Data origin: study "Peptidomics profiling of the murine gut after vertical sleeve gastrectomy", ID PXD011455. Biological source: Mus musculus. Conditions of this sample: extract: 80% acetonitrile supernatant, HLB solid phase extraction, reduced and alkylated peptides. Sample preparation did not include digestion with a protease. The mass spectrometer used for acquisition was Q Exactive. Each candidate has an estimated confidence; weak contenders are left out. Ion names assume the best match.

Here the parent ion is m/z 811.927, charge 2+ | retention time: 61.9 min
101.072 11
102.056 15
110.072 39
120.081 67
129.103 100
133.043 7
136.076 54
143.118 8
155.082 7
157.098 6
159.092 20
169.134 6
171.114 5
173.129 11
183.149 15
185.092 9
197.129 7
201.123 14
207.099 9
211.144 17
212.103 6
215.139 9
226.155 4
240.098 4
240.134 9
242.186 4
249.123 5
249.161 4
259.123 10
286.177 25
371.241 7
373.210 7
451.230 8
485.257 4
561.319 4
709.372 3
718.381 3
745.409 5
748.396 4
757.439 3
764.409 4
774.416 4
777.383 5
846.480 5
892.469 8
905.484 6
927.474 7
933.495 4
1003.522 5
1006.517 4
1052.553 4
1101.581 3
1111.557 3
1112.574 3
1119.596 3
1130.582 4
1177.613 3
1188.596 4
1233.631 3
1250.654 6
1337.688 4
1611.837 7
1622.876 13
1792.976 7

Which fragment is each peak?
286.18	y3
373.21	y4
718.38	y7
846.48	y8
201.12	b2
777.38	b7
905.48	b8
1006.52	b9
1119.60	b10
1250.65	b11
1337.69	b12
774.42	b14^2+
171.11	y2-H2O
240.13	b3-H2O
1101.58	b10-H2O
1233.63	b11-NH3
173.13	a2
102.06	imm(E)
136.08	imm(Y)

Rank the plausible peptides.
ISGEYNLKTLMSPLG, near certain, 99%

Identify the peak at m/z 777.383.
At m/z 777.383: b7, corresponding to the first 7 residues (ISGEYNL), charge 1+.